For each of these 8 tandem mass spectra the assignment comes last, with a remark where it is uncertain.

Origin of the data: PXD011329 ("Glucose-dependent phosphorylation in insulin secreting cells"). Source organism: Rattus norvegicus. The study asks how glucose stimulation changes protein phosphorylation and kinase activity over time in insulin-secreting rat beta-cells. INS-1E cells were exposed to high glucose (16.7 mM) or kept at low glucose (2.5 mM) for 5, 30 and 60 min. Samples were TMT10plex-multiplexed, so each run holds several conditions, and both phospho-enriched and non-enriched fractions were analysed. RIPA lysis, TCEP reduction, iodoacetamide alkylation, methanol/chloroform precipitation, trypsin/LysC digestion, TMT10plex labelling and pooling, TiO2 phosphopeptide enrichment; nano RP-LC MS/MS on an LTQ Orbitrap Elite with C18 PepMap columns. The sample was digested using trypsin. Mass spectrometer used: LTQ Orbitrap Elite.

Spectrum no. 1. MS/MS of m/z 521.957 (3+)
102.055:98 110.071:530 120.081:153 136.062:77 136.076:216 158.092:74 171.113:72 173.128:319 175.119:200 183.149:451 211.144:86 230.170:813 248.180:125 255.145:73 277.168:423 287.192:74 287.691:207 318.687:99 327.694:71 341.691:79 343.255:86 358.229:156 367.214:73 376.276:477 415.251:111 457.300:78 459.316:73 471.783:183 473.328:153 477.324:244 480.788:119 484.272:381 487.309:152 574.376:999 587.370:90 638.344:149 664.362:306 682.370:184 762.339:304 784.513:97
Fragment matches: 376.276 y1; 477.324 y2; 574.376 y3; 287.691 y3 2+; 784.513 y5; 287.192 b1; 358.229 b2; 415.251 b3; 459.316 y2-H2O; 484.272 b4-H3PO4; 682.370 b6-H3PO4; 762.339 b6-H2O; 230.170 tag ion
Peptide call: [TMT6plex]-GAGS[Phospho]PTPLPTK[TMT6plex]
P(correct): 98%
Theoretical neutral mass: 1562.8475 Da
Bond coverage: 7 of 10
Taxon: Rattus norvegicus
Measured neutral mass: 1562.849 Da

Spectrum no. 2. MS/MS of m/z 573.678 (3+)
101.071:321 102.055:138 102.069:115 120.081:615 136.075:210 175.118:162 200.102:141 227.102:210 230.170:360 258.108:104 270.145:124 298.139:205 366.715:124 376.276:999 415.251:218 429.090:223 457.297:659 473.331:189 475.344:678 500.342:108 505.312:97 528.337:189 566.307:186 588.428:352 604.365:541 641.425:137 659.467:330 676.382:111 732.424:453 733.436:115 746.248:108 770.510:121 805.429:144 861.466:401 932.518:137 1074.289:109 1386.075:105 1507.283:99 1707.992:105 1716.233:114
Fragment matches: 376.276 y1; 475.344 y2; 588.428 y3; 659.467 y4; 457.297 b2; 604.365 b3; 732.424 b4; 861.466 b5; 200.102 AQ internal; 258.108 QE internal; 101.071 immonium Q; 102.055 immonium E; 120.081 immonium F; 230.170 tag ion
Peptide call: [TMT6plex]-NIFQEAQALVK[TMT6plex]
P(correct): 99%
Theoretical neutral mass: 1718.0133 Da
Bond coverage: 8 of 10
Taxon: Rattus norvegicus
Measured neutral mass: 1718.012 Da

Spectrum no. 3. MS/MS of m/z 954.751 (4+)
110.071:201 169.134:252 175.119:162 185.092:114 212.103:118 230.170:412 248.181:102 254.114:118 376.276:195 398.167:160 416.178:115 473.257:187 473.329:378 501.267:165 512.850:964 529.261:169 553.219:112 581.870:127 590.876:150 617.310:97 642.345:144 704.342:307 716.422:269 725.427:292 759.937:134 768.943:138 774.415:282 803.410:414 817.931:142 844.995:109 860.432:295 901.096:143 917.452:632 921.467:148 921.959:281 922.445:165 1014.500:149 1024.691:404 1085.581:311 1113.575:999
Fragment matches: 376.276 y1; 473.329 y2; 1024.691 y5; 512.850 y5 2+; 774.415 y10 2+; 817.931 y11 2+; 617.310 b4; 704.342 b5; 803.410 b6; 860.432 b7; 917.452 b8; 1014.500 b9; 1113.575 b10; 590.876 y7-H3PO4 2+; 725.427 y10-H3PO4 2+; 768.943 y11-H3PO4 2+; 1085.581 a10; 185.092 PS internal; 212.103 GGP internal; 416.178 PSSSG internal; 529.261 PSSSGI internal; 230.170 tag ion
Peptide call: [TMT6plex]-ADSNSVGGPVPSSSGILEQGLSPGDSS[Phospho]PPK[TMT6plex]PK[TMT6plex]
P(correct): 75%
Alternative assignments: [TMT6plex]-ADSNSVGGPVPSSSGILEQGLSPGDS[Phospho]SPPK[TMT6plex]PK[TMT6plex], 15%
Taxon: Rattus norvegicus
Measured neutral mass: 3814.975 Da

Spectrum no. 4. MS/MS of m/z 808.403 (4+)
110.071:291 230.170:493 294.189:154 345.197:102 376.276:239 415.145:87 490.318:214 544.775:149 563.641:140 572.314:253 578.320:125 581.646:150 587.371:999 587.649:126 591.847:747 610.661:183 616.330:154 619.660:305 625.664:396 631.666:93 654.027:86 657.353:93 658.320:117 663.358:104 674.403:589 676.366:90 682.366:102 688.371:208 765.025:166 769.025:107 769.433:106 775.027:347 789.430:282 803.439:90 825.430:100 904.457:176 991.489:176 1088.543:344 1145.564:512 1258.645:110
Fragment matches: 376.276 y1; 490.318 y2; 587.371 y3; 294.189 y3 2+; 674.403 y4; 789.430 y5; 904.457 y6; 991.489 y7; 1088.543 y8; 544.775 y8 2+; 1145.564 y9; 1258.645 y10; 345.197 b1; 688.371 b4; 825.430 b5; 591.847 b6 2+; 658.320 b13 3+; 415.145 PSDD internal; 110.071 immonium H; 230.170 tag ion
Peptide call: [TMT6plex]-DLTEHK[TMT6plex]PSTSS[Phospho]HNLGPSDDSPNK[TMT6plex]
P(correct): 30%
Alternative assignments: [TMT6plex]-DLTEHK[TMT6plex]PSTS[Phospho]SHNLGPSDDSPNK[TMT6plex], 30%; [TMT6plex]-DLTEHK[TMT6plex]PS[Phospho]TSSHNLGPSDDSPNK[TMT6plex], 25%; [TMT6plex]-DLTEHK[TMT6plex]PST[Phospho]SSHNLGPSDDSPNK[TMT6plex], 10%
Taxon: Rattus norvegicus
Measured neutral mass: 3229.583 Da

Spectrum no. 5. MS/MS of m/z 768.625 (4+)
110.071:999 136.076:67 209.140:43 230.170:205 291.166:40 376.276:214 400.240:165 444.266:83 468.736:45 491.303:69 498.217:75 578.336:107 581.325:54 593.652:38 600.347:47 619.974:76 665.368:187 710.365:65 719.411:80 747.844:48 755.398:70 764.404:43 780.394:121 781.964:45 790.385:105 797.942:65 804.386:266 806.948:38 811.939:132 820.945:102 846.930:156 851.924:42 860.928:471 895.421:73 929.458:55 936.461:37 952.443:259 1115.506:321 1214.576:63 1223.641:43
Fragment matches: 376.276 y1; 491.303 y2; 578.336 y3; 665.368 y4; 780.394 y5; 895.421 y6; 952.443 y7; 1115.506 y8; 1214.576 y9; 498.217 b2; 747.844 b13 2+; 804.386 b14 2+; 860.928 b15 2+; 929.458 b16 2+; 619.974 b16 3+; 400.240 b2-H3PO4; 755.398 b14-H3PO4 2+; 811.939 b15-H3PO4 2+; 851.924 b15-H2O 2+; 110.071 immonium H; 136.076 immonium Y; 230.170 tag ion
Peptide call: [TMT6plex]-TS[Phospho]PTSGEGTRPGGIIHVYGDDSSDK[TMT6plex]
P(correct): 75%
Alternative assignments: [TMT6plex]-T[Phospho]SPTSGEGTRPGGIIHVYGDDSSDK[TMT6plex], 20%
Taxon: Rattus norvegicus
Measured neutral mass: 3070.471 Da

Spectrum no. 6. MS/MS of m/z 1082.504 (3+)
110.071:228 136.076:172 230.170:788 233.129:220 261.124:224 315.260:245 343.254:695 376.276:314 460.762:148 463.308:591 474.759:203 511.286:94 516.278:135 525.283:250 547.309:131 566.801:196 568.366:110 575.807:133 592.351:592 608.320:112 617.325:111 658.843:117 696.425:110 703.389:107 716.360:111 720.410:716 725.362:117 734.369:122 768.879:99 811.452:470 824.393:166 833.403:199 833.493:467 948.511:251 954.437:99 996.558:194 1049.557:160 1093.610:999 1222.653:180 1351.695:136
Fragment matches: 376.276 y1; 463.308 y2; 592.351 y3; 720.410 y4; 833.493 y5; 996.558 y6; 1093.610 y7; 547.309 y7 2+; 1222.653 y8; 1351.695 y9; 343.254 b1; 568.366 b3; 696.425 b4; 811.452 b5; 948.511 b6; 474.759 b6 2+; 1049.557 b7; 525.283 b7 2+; 703.389 y4-NH3; 516.278 b7-H2O 2+; 566.801 b8-H3PO4 2+; 617.325 b9-H3PO4 2+; 725.362 b11-H3PO4 2+; 768.879 b12-H3PO4 2+; 833.403 b13-H3PO4 2+; 315.260 a1; 233.129 PY-CO internal; 261.124 PY internal; 110.071 immonium H; 136.076 immonium Y; 230.170 tag ion
Peptide call: [TMT6plex]-LPQQDHTT[Phospho]TTDSEMEEPYLQESK[TMT6plex]
P(correct): 40%
Alternative assignments: [TMT6plex]-LPQQDHTTT[Phospho]TDSEMEEPYLQESK[TMT6plex], 40%; [TMT6plex]-LPQQDHTTTTDS[Phospho]EMEEPYLQESK[TMT6plex], 10%
Taxon: Rattus norvegicus
Measured neutral mass: 3244.490 Da

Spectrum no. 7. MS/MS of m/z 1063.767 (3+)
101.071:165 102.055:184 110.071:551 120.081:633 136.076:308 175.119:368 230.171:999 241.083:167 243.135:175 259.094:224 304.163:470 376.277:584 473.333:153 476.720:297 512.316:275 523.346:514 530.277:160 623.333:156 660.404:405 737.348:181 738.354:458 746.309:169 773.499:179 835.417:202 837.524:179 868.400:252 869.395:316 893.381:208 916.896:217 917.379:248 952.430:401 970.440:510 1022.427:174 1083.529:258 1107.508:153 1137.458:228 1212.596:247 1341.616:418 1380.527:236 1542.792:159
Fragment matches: 175.119 y1; 304.163 y2; 623.333 b3; 738.354 b4; 869.395 b5; 970.440 b6; 1083.529 b7; 1341.616 b9; 1380.527 y11-H3PO4; 952.430 b6-H2O; 241.083 EE-H2O internal; 243.135 LE internal; 259.094 EE internal; 101.071 immonium Q; 102.055 immonium E; 120.081 immonium F; 136.076 immonium Y; 230.171 tag ion
Peptide call: [TMT6plex]-TYEDMTLEELQENEDEFS[Phospho]EEDER
P(correct): 99%
Theoretical neutral mass: 3188.2744 Da
Bond coverage: 8 of 22
Taxon: Rattus norvegicus
Measured neutral mass: 3188.279 Da

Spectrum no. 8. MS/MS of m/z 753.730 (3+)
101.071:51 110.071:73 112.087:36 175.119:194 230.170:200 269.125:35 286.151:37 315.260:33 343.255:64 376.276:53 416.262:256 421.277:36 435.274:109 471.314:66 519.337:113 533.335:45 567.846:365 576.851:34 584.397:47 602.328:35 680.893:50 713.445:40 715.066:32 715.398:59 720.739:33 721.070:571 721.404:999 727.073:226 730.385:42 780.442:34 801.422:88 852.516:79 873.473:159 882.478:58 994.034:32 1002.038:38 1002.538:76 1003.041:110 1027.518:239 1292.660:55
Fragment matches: 175.119 y1; 416.262 y3; 602.328 y5; 730.385 y6; 801.422 y7; 1027.518 y9; 343.255 b1; 471.314 b2; 584.397 b3; 713.445 b4; 435.274 b5 2+; 533.335 b7 2+; 286.151 y2-NH3; 1292.660 y12-H3PO4; 852.516 b5-NH3; 567.846 b8-H3PO4 2+; 680.893 b10-H3PO4 2+; 780.442 b12-H3PO4 2+; 873.473 b14-H3PO4 2+; 315.260 a1; 721.070 prec-H3PO4 3+; 101.071 immonium Q; 112.087 immonium R-NH3; 230.170 tag ion; 721.404 prec-H3PO4 3+ isotope
Peptide call: [TMT6plex]-LQLERPVS[Phospho]PEAQADLQR
P(correct): 99%
Theoretical neutral mass: 2258.1623 Da
Bond coverage: 12 of 16
Taxon: Rattus norvegicus
Measured neutral mass: 2258.168 Da